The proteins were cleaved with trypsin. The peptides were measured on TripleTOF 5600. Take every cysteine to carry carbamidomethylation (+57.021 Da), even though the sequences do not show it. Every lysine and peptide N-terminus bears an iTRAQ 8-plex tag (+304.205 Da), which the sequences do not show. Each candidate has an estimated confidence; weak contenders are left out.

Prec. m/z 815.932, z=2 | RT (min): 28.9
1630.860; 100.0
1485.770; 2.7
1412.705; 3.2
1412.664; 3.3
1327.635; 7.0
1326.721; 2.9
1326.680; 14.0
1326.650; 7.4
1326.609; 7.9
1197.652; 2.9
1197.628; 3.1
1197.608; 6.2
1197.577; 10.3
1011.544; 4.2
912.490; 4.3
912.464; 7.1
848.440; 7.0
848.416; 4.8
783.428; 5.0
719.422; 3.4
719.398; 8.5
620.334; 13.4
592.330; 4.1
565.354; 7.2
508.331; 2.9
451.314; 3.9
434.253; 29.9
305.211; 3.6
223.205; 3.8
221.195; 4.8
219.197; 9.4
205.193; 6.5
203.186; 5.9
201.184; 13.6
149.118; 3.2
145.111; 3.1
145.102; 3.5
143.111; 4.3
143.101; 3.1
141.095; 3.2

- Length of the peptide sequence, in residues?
  9 residues in total.

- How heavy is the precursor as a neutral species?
  Neutral mass = 2 × (m/z − 1.00728) = 1629.849 Da.

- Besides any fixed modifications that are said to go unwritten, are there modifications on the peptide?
  No reportable modification.

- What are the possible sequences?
  EWVESMGGK
Probability correct: 99%
Other candidates: n/a

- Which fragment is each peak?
  y1 (451.314); y2 (508.331); y3 (565.354); y5 (783.428); y6 (912.464); y7 (1011.544); y8 (1197.628); b1 (434.253); b2 (620.334); b3 (719.398); b4 (848.440); a2 (592.330); p (1630.860); tag ion (305.211)

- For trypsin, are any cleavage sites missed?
  Zero missed sites.

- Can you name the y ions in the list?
  y1, y2, y3, y5, y6, y7 and y8.